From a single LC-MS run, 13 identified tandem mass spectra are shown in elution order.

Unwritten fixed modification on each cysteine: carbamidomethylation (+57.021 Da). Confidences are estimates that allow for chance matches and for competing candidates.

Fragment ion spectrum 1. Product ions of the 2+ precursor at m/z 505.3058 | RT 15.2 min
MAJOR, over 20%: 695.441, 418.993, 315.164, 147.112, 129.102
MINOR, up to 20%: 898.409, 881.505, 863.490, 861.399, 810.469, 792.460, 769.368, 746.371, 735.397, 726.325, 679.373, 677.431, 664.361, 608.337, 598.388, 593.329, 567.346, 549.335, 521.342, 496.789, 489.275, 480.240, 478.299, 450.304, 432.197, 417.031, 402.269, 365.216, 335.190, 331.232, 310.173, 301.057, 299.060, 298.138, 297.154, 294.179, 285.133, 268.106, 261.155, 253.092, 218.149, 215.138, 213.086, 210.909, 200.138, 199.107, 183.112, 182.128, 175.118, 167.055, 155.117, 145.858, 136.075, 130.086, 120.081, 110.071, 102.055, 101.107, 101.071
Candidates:
1. KADPPVALAK, near certain, 99%
Residues whose order the peaks leave open: P5-V6
Matched peaks:
  147.112 y1
  218.149 y2
  331.232 y3
  402.269 y4
  598.388 y6
  695.441 y7
  810.469 y8
  881.505 y9
  200.138 b2
  315.164 b3
  608.337 b6
  679.373 b7
  792.460 b8
  863.490 b9
  129.102 y1-18
  130.086 y1-17
  182.128 b2-18
  183.112 b2-17
  297.154 b3-18
  298.138 b3-17
  101.107 a1
  496.789 parent-17^2
  213.086 int(DP)
  294.179 int(PPV)
  365.216 int(PPVA)
  478.299 int(PPVAL)
  549.335 int(PPVALA)

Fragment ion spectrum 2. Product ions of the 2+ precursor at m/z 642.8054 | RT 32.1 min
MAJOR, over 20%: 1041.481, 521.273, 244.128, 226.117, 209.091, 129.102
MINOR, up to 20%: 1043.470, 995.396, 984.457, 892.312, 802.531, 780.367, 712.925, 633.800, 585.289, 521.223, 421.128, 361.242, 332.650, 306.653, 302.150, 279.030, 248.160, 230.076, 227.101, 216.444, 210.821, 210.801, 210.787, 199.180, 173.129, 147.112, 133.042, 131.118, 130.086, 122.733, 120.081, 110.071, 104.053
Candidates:
1. DKGGFCVCLTK, near certain, 99%
Residues whose order the peaks leave open: G4-F5, C6-V7
Matched peaks:
  147.112 y1
  248.160 y2
  361.242 y3
  521.273 y4
  780.367 y6
  984.457 y8
  1041.481 y9
  585.289 y10^2
  244.128 b2
  129.102 y1-18
  130.086 y1-17
  226.117 b2-18
  227.101 b2-17
  633.800 parent-18^2
  120.081 imm(F)
  133.042 imm(C(cam))

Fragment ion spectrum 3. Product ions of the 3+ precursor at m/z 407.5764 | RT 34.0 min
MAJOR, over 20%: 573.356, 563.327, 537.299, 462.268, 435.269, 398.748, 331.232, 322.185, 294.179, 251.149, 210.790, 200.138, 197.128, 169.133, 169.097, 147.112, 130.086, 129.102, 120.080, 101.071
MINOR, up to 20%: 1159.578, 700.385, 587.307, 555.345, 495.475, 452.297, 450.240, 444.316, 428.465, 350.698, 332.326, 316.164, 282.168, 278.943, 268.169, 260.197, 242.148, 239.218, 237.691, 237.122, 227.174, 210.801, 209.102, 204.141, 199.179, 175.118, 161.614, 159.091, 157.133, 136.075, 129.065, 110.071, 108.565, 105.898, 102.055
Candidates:
1. LHAIQPVPAFK, near certain, 99%
Residues whose order the peaks leave open: L1-H2, P6-V7, P8-A9
Matched peaks:
  147.112 y1
  294.179 y2
  462.268 y4
  251.149 b2
  322.185 b3
  435.269 b4
  563.327 b5
  282.168 b5^2
  129.102 y1-18
  130.086 y1-17
  316.164 int(PAF)
  450.240 int(HAIQ)
  101.071 imm(Q)
  110.071 imm(H)
  120.080 imm(F)

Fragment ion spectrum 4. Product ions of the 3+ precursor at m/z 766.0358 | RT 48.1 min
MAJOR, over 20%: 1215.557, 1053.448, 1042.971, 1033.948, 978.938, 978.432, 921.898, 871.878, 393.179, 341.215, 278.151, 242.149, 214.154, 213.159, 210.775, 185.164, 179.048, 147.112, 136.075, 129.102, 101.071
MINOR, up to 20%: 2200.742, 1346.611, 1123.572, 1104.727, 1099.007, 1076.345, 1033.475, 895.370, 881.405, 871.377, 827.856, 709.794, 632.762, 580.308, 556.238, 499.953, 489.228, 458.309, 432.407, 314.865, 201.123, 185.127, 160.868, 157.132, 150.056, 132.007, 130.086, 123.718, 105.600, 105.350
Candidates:
1. VLQLTSTEENKGDDPLYDMK, near certain, 99%
Residues whose order the peaks leave open: T7-K11, G12-D13, D14-L16
Matched peaks:
  147.112 y1
  278.151 y2
  393.179 y3
  556.238 y4
  881.405 y7
  1053.448 y9
  827.856 y14^2
  871.377 y15^2
  921.898 y16^2
  978.432 y17^2
  1099.007 y19^2
  213.159 b2
  341.215 b3
  129.102 y1-18
  130.086 y1-17
  1033.475 y18-18^2
  1033.948 y18-17^2
  185.164 a2
  214.154 int(LQ-28)
  242.149 int(LQ)
  489.228 int(DPLY)
  101.071 imm(Q)
  136.075 imm(Y)
  871.878 y15^2 iso1
  978.938 y17^2 iso1

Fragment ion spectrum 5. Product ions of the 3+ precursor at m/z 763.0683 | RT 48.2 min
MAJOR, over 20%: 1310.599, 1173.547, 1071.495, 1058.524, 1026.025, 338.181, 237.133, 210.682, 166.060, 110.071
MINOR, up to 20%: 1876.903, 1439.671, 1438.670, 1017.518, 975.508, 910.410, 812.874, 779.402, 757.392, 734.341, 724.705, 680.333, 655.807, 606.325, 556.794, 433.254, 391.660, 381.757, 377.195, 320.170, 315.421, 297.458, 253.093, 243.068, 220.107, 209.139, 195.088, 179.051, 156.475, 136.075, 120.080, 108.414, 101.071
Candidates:
1. VHTIVISVQHDPNIELDAMR, very likely, 90%
Residues whose order the peaks leave open: V1-H2, I4-I6, S7-V8, P12-I14, E15-D17, A18-R20
Matched peaks:
  377.195 y3
  734.341 y6
  1058.524 y9
  1173.547 y10
  1310.599 y11
  655.807 y11^2
  1438.670 y12
  812.874 y14^2
  975.508 y17^2
  1026.025 y18^2
  237.133 b2
  338.181 b3
  1017.518 y18-17^2
  320.170 b3-18
  433.254 b4-18
  606.325 b11-18^2
  209.139 a2
  757.392 parent-17^3
  253.093 int(HD)
  101.071 imm(Q)
  110.071 imm(H)
  1439.671 y12 iso1

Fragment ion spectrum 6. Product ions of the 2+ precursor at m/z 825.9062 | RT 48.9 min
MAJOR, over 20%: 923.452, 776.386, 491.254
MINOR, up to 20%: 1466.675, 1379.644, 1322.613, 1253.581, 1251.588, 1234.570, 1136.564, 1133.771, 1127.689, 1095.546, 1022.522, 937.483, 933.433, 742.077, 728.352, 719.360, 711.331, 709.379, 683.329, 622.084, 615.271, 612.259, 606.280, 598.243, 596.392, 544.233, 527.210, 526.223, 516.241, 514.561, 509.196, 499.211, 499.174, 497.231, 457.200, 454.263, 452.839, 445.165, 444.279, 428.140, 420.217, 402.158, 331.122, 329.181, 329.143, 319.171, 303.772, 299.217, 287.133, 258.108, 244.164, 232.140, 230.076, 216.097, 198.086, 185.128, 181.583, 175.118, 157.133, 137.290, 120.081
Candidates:
1. IASGADNVFGLDATSGR, near certain, 99%
Residues whose order the peaks leave open: I1-A2
Matched peaks:
  175.118 y1
  232.140 y2
  319.171 y3
  420.217 y4
  491.254 y5
  606.280 y6
  719.360 y7
  776.386 y8
  923.452 y9
  1022.522 y10
  1136.564 y11
  1251.588 y12
  1379.644 y14
  1466.675 y15
  185.128 b2
  329.181 b4
  728.352 b8
  1234.570 y12-17
  497.231 b6-18
  612.259 b7-17
  711.331 b8-17
  157.133 a2
  244.164 a3
  198.086 int(ASG-18)
  216.097 int(ASG)
  230.076 int(DN)
  287.133 int(ASGA)
  329.143 int(DNV)
  331.122 int(SGAD)
  120.081 imm(F)

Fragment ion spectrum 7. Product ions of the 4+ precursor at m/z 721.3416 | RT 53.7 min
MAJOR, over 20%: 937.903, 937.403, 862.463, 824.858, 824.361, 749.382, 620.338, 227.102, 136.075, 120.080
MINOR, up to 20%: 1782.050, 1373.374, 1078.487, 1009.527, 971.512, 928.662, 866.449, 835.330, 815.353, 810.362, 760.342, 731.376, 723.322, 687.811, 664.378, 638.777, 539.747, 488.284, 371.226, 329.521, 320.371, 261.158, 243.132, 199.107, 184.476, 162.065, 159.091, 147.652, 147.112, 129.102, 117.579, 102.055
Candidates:
1. AAVENQCHHLDVSGEPEFLETMQLK, very likely, 90%
Residues whose order the peaks leave open: A1-V12, S13-E15, P16-E17, T21-L24
Matched peaks:
  147.112 y1
  620.338 y5
  749.382 y6
  862.463 y7
  1009.527 y8
  687.811 b12^2
  824.361 b15^2
  937.403 b17^2
  129.102 y1-18
  371.226 y3-17
  731.376 y6-18
  815.353 b15-18^2
  199.107 int(EP-28)
  227.102 int(EP)
  243.132 int(LE)
  261.158 int(FL)
  102.055 imm(E)
  120.080 imm(F)
  824.858 b15^2 iso1
  937.903 b17^2 iso1

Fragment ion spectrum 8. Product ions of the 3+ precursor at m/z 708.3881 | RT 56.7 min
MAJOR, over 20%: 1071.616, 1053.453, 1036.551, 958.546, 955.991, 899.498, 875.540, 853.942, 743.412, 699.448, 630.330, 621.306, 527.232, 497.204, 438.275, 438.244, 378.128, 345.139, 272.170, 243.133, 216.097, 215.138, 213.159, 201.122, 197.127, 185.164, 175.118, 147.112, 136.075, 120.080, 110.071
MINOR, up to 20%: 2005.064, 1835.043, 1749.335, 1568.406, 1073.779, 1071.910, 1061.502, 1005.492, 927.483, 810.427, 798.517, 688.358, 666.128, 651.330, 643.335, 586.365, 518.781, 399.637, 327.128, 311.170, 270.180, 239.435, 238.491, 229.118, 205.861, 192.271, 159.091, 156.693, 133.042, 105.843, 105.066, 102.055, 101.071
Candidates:
1. LVGFSAGVENLHGVLGVQNGR, very likely, 90%
Residues whose order the peaks leave open: L1-V2, A6-L11, G13-V14, G16-G20
Matched peaks:
  175.118 y1
  630.330 y6
  743.412 y7
  899.498 y9
  1036.551 y10
  518.781 y10^2
  810.427 y16^2
  853.942 y17^2
  927.483 y18^2
  955.991 y19^2
  213.159 b2
  270.180 b3
  688.358 y13-17^2
  185.164 a2
  216.097 int(SAG)
  101.071 imm(Q)
  102.055 imm(E)
  110.071 imm(H)
  120.080 imm(F)

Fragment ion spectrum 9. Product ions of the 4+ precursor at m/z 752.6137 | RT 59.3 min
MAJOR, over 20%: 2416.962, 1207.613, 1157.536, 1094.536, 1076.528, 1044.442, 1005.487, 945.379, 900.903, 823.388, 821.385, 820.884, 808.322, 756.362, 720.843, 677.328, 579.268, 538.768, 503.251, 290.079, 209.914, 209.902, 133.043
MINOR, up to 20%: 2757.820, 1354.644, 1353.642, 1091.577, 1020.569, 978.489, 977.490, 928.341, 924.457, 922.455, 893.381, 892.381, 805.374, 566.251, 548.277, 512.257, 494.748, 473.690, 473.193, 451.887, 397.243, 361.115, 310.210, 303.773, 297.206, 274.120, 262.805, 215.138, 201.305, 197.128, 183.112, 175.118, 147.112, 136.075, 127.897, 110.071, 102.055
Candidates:
1. ELDAHSGLVTALCEASPVLVHSCSPSDR, near certain, 99%
Residues whose order the peaks leave open: E1-H5, S6-L8, P17-V18, S22-D27
Matched peaks:
  175.118 y1
  808.322 y7
  945.379 y8
  473.193 y8^2
  1044.442 y9
  1157.536 y10
  579.268 y10^2
  1353.642 y12
  677.328 y12^2
  451.887 y12^3
  720.843 y13^2
  756.362 y14^2
  820.884 y15^2
  900.903 y16^2
  566.251 b5
  823.388 b8
  922.455 b9
  512.257 b10^2
  1094.536 b11
  1207.613 b12
  928.341 y8-17
  892.381 y16-17^2
  805.374 b8-18
  1005.487 b10-18
  503.251 b10-18^2
  1076.528 b11-18
  538.768 b11-18^2
  102.055 a1
  215.138 a2
  197.128 int(PV)
  274.120 int(LC)
  290.079 int(CE)
  310.210 int(PVL)
  361.115 int(CEA)
  397.243 int(SPVL)
  110.071 imm(H)
  133.043 imm(C(cam))
  473.690 y8^2 iso1
  821.385 y15^2 iso1
  1354.644 y12 iso1

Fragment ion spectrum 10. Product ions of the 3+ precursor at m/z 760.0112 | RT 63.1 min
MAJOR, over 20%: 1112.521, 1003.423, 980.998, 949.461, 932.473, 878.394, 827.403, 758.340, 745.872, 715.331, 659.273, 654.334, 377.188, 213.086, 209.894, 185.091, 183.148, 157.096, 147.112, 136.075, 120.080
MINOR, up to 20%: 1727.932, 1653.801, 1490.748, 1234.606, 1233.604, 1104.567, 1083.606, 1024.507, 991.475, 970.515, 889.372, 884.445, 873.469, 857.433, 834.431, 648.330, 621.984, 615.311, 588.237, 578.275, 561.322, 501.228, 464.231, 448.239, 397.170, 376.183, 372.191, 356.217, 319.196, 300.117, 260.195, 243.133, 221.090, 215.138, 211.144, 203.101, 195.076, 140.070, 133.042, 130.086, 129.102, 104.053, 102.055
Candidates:
1. SFSHEAVMNYYDCILETAK, near certain, 99%
Residues whose order the peaks leave open: S1-E5, C13-I14, T17-A18
Matched peaks:
  147.112 y1
  319.196 y3
  448.239 y4
  561.322 y5
  834.431 y7
  949.461 y8
  1112.521 y9
  588.237 b5
  659.273 b6
  758.340 b7
  889.372 b8
  1003.423 b9
  129.102 y1-18
  130.086 y1-17
  356.217 int(ILE)
  102.055 imm(E)
  104.053 imm(M)
  120.080 imm(F)
  133.042 imm(C(cam))
  136.075 imm(Y)

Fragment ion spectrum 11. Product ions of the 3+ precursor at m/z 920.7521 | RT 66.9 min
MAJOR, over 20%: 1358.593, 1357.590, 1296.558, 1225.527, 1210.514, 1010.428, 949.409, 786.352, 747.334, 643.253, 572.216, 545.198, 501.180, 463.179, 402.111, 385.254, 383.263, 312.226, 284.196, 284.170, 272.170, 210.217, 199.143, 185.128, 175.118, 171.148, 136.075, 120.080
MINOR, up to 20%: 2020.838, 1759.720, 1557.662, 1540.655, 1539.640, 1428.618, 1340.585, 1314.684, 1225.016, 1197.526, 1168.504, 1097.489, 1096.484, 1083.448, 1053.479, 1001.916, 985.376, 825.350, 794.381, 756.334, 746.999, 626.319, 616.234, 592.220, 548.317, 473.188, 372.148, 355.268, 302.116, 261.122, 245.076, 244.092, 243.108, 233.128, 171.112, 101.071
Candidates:
1. VVLAVDGSPYSDEAFNFYCDNLHK, very likely, 90%
Residues whose order the peaks leave open: V5-S8, P9-Y10, S11-D12, D20-L22, H23-K24
Matched peaks:
  284.170 y2
  626.319 y5
  786.352 y6
  949.409 y7
  1096.484 y8
  1210.514 y9
  1357.590 y10
  1428.618 y11
  1557.662 y12
  1759.720 y14
  1010.428 y16^2
  1225.016 y21^2
  199.143 b2
  312.226 b3
  383.263 b4
  1340.585 y10-17
  1539.640 y12-18
  1540.655 y12-17
  1001.916 y16-17^2
  171.148 a2
  355.268 a4
  171.112 int(AV)
  185.128 int(LA)
  233.128 int(PY-28)
  245.076 int(DE)
  261.122 int(PY)
  284.196 int(VLA)
  463.179 int(PYSD)
  592.220 int(PYSDE)
  120.080 imm(F)
  136.075 imm(Y)
  1097.489 y8 iso1
  1358.593 y10 iso1

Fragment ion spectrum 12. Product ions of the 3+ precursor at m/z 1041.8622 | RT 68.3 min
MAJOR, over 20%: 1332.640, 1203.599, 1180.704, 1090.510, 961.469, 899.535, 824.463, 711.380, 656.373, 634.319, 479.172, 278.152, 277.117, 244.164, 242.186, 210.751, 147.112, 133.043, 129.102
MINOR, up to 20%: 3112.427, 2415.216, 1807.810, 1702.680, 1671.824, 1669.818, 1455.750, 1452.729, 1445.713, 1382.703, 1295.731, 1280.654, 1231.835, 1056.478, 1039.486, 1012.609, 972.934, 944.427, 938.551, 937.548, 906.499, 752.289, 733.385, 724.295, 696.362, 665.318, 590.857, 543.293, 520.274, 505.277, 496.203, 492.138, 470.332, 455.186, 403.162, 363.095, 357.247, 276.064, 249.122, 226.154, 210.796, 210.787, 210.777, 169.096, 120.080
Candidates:
1. LKPGGNEPICTLTASECDPAIGCLVLIPK, very likely, 90%
Residues whose order the peaks leave open: L1-K2, P3-E7, P8-I9, C10-L12, T13-A14, S15-E16, P19-A20, G22-V25
Matched peaks:
  147.112 y1
  244.164 y2
  357.247 y3
  470.332 y4
  899.535 y8
  1012.609 y9
  1180.704 y11
  590.857 y11^2
  1295.731 y12
  1455.750 y13
  1671.824 y15
  242.186 b2
  696.362 b7
  906.499 b9
  1280.654 b12
  1452.729 b14
  1056.478 b20^2
  129.102 y1-18
  226.154 y2-18
  455.186 int(PGGNE)
  492.138 int(SECD)
  133.043 imm(C(cam))
Probable second peptide in the scan: FESDCIELENNVENLMK, 2+, precursor 1042.47. Ions: b2 277.117, y2 278.152, b4 479.172, y4 505.277, y5 634.319, y6 733.385, b6 752.289, y8 961.469, y9 1090.510, y10 1203.599, y11 1332.640, y12 1445.713, y15 1807.810

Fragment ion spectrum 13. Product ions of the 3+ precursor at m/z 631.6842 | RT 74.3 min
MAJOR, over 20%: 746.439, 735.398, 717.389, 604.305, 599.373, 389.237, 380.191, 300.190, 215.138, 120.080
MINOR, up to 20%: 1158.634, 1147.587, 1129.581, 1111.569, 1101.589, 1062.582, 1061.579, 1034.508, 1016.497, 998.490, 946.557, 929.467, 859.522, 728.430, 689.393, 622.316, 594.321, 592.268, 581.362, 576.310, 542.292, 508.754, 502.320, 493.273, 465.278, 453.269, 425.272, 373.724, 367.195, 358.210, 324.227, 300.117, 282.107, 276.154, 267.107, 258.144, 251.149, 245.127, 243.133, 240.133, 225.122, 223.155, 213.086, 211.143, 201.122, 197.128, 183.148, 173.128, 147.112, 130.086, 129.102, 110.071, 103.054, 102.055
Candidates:
1. ELLEHIPDSLFPILEK, near certain, 99%
Residues whose order the peaks leave open: E1-L2, L3-H5
Matched peaks:
  147.112 y1
  276.154 y2
  389.237 y3
  502.320 y4
  599.373 y5
  300.190 y5^2
  746.439 y6
  373.724 y6^2
  859.522 y7
  946.557 y8
  1061.579 y9
  1158.634 y10
  243.133 b2
  622.316 b5
  735.398 b6
  1034.508 b9
  1147.587 b10
  129.102 y1-18
  130.086 y1-17
  258.144 y2-18
  581.362 y5-18
  728.430 y6-18
  225.122 b2-18
  604.305 b5-18
  717.389 b6-18
  929.467 b8-18
  1016.497 b9-18
  508.754 b9-18^2
  1129.581 b10-18
  102.055 a1
  215.138 a2
  594.321 a5
  173.128 int(SL-28)
  183.148 int(IP-28)
  201.122 int(SL)
  211.143 int(IP)
  213.086 int(PD)
  223.155 int(HI-28)
  245.127 int(FP)
  251.149 int(HI)
  267.107 int(EH)
  282.107 int(PDS-18)
  300.117 int(PDS)
  324.227 int(PIL)
  358.210 int(LFP)
  380.191 int(LEH)
  453.269 int(PILE)
  493.273 int(LLEH)
  110.071 imm(H)
  120.080 imm(F)
  1062.582 y9 iso1

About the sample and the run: Taxonomy: Actinia fragacea. Proteolysis was carried out with trypsin. The spectra were recorded on Q Exactive HF.